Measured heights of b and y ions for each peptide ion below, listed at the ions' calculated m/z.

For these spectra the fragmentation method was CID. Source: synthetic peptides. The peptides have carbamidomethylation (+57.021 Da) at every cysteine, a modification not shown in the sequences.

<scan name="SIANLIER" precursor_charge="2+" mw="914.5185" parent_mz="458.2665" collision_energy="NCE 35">
<mz>741.414 715.410 644.373 612.372 530.330 499.287 417.246 414.751 386.203 358.208 304.162 272.160 201.123 175.119</mz>
<intensity>20 999 180 40 90 80 260 30 40 50 110 70 290 60</intensity>
<annotation>"b7" "y6" "y5" "b6" "y4" "b5" "y3" "y7^2" "b4" "y6^2" "y2" "b3" "b2" "y1"</annotation>
</scan>

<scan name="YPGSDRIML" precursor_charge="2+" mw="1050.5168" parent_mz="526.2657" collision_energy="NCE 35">
<mz>920.429 791.408 789.389 676.305 647.354 520.204 460.718 444.734 405.177 396.208 395.198 376.226 367.697 338.656 324.181 266.667 263.142 261.123</mz>
<intensity>145 58 130 72 14 58 999 43 72 87 521 29 261 29 29 43 87 43</intensity>
<annotation>"b8" "y7" "b7" "b6" "y5" "b5" "b8^2" "y8^2" "b4" "y7^2" "b7^2" "y3" "y6^2" "b6^2" "y5^2" "y4^2" "y2" "b2"</annotation>
</scan>

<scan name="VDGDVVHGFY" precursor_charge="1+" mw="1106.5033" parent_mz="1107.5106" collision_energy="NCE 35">
<mz>1008.442 926.437 893.415 836.394 779.368 722.347 721.367 622.298 585.288 523.230 486.219 387.151</mz>
<intensity>20 999 500 10 270 480 120 110 20 370 20 10</intensity>
<annotation>"y9" "b9" "y8" "y7" "b8" "b7" "y6" "y5" "b6" "y4" "b5" "b4"</annotation>
</scan>

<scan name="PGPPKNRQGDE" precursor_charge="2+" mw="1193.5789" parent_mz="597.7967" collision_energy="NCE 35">
<mz>1040.512 943.459 747.426 718.311 604.269 591.325 549.270 524.270 520.760 477.282 472.233 466.757 448.167 423.707</mz>
<intensity>30 90 20 50 10 20 310 549 999 20 80 30 20 20</intensity>
<annotation>"y9" "y8" "b7" "y6" "y5" "b6" "y10^2" "b10^2" "y9^2" "b5" "y8^2" "b9^2" "y4" "y7^2"</annotation>
</scan>

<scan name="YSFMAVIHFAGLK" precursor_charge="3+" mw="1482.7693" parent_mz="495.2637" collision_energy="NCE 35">
<mz>955.572 785.467 672.383 660.860 617.344 543.810 535.324 478.290 442.771 398.171 393.237 336.695 251.103</mz>
<intensity>10 20 20 370 999 170 20 70 30 10 10 10 120</intensity>
<annotation>"y9" "y7" "y6" "y12^2" "y11^2" "y10^2" "y5" "y9^2" "y8^2" "b3" "y7^2" "y6^2" "b2"</annotation>
</scan>

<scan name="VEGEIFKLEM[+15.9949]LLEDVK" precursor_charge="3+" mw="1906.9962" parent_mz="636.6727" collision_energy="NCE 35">
<mz>904.971 863.454 840.450 831.918 811.939 803.430 774.405 747.418 716.419 709.884 690.876 675.335 653.342 617.342 603.335 596.800 528.266 523.282 490.251 415.182 246.181 229.118</mz>
<intensity>140 20 999 40 30 10 10 180 20 20 150 10 10 40 40 30 20 30 30 20 10 50</intensity>
<annotation>"y15^2" "y7" "y14^2" "b14^2" "y13^2" "b7" "b13^2" "y12^2" "y6" "b12^2" "y11^2" "b6" "b11^2" "y10^2" "y5" "b10^2" "b5" "b9^2" "y4" "b4" "y2" "b2"</annotation>
</scan>

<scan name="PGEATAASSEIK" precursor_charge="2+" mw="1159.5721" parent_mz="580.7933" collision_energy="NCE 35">
<mz>1063.527 1014.474 1006.505 901.390 877.463 806.425 772.347 705.378 685.315 634.341 598.283 563.304 527.246 476.271 456.209 439.235 389.239 355.161 284.124 260.197</mz>
<intensity>400 140 280 290 549 999 20 909 50 699 120 609 130 140 130 50 20 400 360 260</intensity>
<annotation>"y11" "b11" "y10" "b10" "y9" "y8" "b9" "y7" "b8" "y6" "b7" "y5" "b6" "y4" "b5" "y9^2" "y3" "b4" "b3" "y2"</annotation>
</scan>

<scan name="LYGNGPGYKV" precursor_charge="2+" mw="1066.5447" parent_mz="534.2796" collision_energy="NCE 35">
<mz>954.468 950.473 822.378 791.405 734.383 659.315 620.340 563.319 505.241 477.738 475.740 466.266 448.219 409.245 396.206 367.695 334.176 282.163 277.155 246.181</mz>
<intensity>90 40 60 999 60 10 80 70 40 130 300 110 40 30 20 20 50 20 210 100</intensity>
<annotation>"y9" "b9" "b8" "y8" "y7" "b7" "y6" "y5" "b5" "y9^2" "b9^2" "y4" "b4" "y3" "y8^2" "y7^2" "b3" "y5^2" "b2" "y2"</annotation>
</scan>